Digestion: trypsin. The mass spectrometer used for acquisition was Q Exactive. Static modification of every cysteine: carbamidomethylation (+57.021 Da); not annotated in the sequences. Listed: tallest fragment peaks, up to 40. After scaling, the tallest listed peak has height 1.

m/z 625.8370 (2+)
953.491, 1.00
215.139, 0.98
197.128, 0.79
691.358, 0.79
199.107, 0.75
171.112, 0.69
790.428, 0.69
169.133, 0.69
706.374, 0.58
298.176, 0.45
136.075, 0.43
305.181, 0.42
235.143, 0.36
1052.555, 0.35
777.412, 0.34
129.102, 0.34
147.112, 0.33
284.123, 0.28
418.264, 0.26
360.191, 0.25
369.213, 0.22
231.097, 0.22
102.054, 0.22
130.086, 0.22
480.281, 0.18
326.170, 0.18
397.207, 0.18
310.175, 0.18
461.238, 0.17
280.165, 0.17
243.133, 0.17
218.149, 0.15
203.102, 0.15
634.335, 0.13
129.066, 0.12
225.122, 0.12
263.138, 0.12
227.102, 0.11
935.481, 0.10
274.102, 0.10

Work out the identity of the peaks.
{"147.11": "y1", "218.15": "y2", "305.18": "y3", "418.26": "y4", "634.34": "y6", "691.36": "y7", "790.43": "y8", "953.49": "y9", "1052.56": "y10", "199.11": "b2", "298.18": "b3", "461.24": "b4", "129.10": "y1-H2O", "130.09": "y1-NH3", "935.48": "y9-H2O", "280.17": "b3-H2O", "171.11": "a2", "169.13": "internal PV-CO", "197.13": "internal PV", "215.14": "internal EL-CO", "225.12": "internal EL-H2O", "235.14": "internal VY-CO", "243.13": "internal EL", "263.14": "internal VY", "274.10": "internal GSE", "360.19": "internal PVY", "102.05": "immonium E", "136.08": "immonium Y"}

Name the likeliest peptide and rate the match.
TPVYVGSELSAK [99%]

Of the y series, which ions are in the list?
y1, y2, y3, y4, y6, y7, y8, y9 and y10.